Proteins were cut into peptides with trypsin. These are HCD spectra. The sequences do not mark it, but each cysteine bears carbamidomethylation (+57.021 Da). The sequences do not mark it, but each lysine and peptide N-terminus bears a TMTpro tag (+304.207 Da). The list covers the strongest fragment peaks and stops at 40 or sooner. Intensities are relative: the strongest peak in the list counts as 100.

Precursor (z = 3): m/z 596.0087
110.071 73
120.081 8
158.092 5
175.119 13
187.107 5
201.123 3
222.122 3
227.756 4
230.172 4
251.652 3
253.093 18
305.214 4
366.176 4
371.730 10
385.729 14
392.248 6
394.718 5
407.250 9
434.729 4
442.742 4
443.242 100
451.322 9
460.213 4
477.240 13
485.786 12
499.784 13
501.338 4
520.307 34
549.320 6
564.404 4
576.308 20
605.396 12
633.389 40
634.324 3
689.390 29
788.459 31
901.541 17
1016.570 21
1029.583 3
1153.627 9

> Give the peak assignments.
{"175.12": "y1", "477.24": "y5", "576.31": "y6", "689.39": "y7", "788.46": "y8", "901.54": "y9", "1016.57": "y10", "1153.63": "y11", "392.25": "b1", "520.31": "b2", "633.39": "b3", "385.73": "b4(2+)", "443.24": "b5(2+)", "499.78": "b6(2+)", "549.32": "b7(2+)", "158.09": "y1-17", "460.21": "y5-17", "434.73": "b5-17(2+)", "605.40": "a3", "253.09": "int(HD)", "366.18": "int(IHD)", "110.07": "imm. H", "305.21": "cleaved tag"}

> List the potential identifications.
SQIHDIVLVGGSTR
Match probability: 0.99
Next best: nothing close

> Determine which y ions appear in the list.
y1, y5, y6, y7, y8, y9, y10 and y11.

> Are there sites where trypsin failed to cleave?
Missed sites: 0.